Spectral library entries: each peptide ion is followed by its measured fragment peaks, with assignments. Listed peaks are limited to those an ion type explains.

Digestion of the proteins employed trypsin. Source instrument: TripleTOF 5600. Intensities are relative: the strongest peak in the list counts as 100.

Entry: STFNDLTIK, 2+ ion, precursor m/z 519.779
60.047 13 a1
86.096 23 imm(L/I)
120.081 100 imm(F)
129.102 15 y1-H2O
130.084 12 y1-NH3
147.109 48 y1
161.090 95 a2
171.075 12 b2-H2O
189.081 65 b2
260.195 33 y2
318.148 29 b3-H2O
343.158 14 int. NDL
361.246 39 y3
377.141 36 int. FND
474.325 18 y4
511.279 12 precursor-NH3²⁺
589.348 53 y5
686.352 12 y6-NH3
703.391 91 y6
833.415 9 y7-NH3
850.470 22 y7
951.489 10 y8
1038.540 28 precursor
P(correct): 99%

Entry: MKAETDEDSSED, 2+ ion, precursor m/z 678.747
60.046 31 imm(S)
102.054 58 imm(E)
104.052 39 imm(M)
134.042 44 y1
245.072 100 y2-H2O
260.142 25 b2
263.082 25 y2
419.145 26 y4-H2O
430.234 28 int. KAET
561.256 19 b5
676.321 39 b6
805.338 20 b7
920.385 28 b8
989.409 33 b9-H2O
1007.386 45 b9
1076.414 64 b10-H2O
1094.451 78 b10
P(correct): 99%